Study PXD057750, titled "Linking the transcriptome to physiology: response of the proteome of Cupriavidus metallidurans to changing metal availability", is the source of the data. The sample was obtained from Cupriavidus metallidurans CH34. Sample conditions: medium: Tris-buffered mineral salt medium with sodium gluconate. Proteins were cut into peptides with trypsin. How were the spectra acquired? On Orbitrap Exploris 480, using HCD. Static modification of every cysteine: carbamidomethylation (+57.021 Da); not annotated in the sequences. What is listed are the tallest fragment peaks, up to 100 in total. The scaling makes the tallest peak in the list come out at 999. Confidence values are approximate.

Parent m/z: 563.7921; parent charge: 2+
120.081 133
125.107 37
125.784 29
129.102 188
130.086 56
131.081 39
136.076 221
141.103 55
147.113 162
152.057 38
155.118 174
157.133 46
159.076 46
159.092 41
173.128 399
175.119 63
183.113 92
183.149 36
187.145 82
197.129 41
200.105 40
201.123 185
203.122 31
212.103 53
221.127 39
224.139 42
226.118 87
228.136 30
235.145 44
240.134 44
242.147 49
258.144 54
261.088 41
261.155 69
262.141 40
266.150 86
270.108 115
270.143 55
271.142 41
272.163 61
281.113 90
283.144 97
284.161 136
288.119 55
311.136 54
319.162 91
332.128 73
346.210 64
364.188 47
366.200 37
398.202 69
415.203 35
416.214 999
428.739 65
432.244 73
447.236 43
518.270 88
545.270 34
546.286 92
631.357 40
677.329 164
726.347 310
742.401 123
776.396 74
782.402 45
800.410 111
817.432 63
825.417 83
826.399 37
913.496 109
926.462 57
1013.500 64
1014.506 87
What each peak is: y1 +K at 147.113, y2 +D at 262.141, y3 +G at 319.162, y4 +P at 416.214, y6 +YF at 726.347, y7 +V at 825.417, y8 +T at 926.462, y9 +S at 1013.500, b2 +LS at 201.123, y1-H2O at 129.102, y1-NH3 at 130.086, y4-H2O at 398.202, y5-H2O at 545.270, b2-H2O at 183.113, b3-H2O at 284.161, b5-H2O at 546.286, a2 at 173.128, PGD internal at 270.108, TVY internal at 364.188, imm F at 120.081, imm Y at 136.076
First choice: LSTVYFPGDK (99%)
Elemental formula: C53H79N11O16
Theoretical neutral mass: 1125.5706 Da
Mass error: -0.9 ppm
Explained intensity: 53%
Bond coverage: 8 of 9
Organism: Cupriavidus metallidurans
Another precursor seems to contribute: ITGPQIAWNK [z=2] - y2 at 261.155, b3 at 272.163, y3 at 447.236, y4 at 518.270, y5 at 631.357, y8 at 913.496